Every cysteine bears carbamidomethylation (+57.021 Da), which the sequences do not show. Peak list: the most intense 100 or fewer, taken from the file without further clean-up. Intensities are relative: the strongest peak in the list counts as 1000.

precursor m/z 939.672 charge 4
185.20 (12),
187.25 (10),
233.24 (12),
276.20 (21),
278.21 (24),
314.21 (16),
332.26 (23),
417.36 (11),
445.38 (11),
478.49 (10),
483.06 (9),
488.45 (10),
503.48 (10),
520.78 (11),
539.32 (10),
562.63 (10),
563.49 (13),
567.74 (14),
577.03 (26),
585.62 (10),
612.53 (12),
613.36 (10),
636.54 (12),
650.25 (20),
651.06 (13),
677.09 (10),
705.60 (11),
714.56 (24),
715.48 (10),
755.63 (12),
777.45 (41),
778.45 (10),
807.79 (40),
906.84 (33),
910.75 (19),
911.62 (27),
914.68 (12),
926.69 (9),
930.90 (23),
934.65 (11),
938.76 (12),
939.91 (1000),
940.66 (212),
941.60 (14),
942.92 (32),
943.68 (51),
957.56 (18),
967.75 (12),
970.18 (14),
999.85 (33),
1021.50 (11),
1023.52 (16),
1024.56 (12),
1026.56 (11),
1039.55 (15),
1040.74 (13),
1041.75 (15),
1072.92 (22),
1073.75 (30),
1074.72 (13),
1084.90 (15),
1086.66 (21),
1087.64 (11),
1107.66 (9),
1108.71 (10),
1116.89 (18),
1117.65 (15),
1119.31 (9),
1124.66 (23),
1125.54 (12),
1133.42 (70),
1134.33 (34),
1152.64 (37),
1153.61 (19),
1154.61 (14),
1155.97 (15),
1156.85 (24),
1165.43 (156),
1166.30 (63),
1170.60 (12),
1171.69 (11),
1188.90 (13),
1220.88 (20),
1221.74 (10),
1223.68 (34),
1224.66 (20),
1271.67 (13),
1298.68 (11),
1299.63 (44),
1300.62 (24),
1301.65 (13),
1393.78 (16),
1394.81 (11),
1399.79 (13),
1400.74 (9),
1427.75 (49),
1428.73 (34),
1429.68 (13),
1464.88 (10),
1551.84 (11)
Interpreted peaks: no ion series assigned
Proposed sequence: none found
Observed mass: 3754.659 Da

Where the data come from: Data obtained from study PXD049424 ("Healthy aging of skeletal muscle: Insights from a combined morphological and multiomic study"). The specimen is from Homo sapiens. Conditions of this sample: material: skeletal muscle biopsy; clinical group: healthy (no neuromuscular disorder); extract: whole tissue protein lysate, tryptic digest. Enzyme: trypsin. Precursors were fragmented using HCD; instrument: Orbitrap Fusion Lumos. Expect fragment mass errors of up to 0.5 m/z.